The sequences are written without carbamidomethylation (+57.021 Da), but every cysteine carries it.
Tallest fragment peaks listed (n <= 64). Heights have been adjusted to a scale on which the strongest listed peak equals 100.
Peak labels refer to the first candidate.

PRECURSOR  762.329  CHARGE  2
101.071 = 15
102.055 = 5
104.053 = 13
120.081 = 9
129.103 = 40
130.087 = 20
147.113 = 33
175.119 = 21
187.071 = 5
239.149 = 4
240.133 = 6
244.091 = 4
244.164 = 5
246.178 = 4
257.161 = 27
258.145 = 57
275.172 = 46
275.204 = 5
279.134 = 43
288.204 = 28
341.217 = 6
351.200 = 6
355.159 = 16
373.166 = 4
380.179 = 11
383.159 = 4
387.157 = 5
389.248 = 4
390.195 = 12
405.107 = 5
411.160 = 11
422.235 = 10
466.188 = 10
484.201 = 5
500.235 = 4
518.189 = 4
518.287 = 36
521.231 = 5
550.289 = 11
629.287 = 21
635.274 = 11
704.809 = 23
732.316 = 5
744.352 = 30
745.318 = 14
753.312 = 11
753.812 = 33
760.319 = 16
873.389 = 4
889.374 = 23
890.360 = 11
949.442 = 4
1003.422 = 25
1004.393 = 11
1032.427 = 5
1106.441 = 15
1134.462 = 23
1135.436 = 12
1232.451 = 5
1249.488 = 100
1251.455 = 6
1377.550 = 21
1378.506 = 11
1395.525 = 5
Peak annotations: 147.113 (y_1) | 275.172 (y_2) | 390.195 (y_3) | 521.231 (y_4) | 635.274 (y_5) | 704.809 (y_11^2) | 387.157 (b_3) | 629.287 (b_5) | 760.319 (b_6) | 889.374 (b_7) | 1003.422 (b_8) | 1134.462 (b_9) | 1249.488 (b_10) | 1377.550 (b_11) | 129.103 (y_1-H2O) | 130.087 (y_1-NH3) | 257.161 (y_2-H2O) | 258.145 (y_2-NH3) | 373.166 (y_3-NH3) | 1232.451 (b_10-NH3) | 753.312 (prec-H2O^2) | 753.812 (prec-NH3^2) | 244.091 (internal EN) | 101.071 (imm(Q)) | 102.055 (imm(E)) | 104.053 (imm(M))
Interpretation: DRDLEMENMDQK 0.99
Formula: C59H98N18O25S2
Intensity explained: 60%
Cleavages seen: 9 of 11
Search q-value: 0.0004
Taxon: Gallus gallus
Measured neutral mass: 1522.643 Da

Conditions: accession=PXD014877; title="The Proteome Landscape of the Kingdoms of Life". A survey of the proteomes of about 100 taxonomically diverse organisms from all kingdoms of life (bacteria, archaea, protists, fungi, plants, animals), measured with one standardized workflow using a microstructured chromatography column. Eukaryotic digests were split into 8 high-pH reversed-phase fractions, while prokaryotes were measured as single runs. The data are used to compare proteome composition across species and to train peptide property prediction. Conditions of this sample: organism: Gallus gallus; fraction: high-pH fraction 7. The proteins were cleaved with trypsin. Fragmentation by HCD; spectra measured on Q Exactive.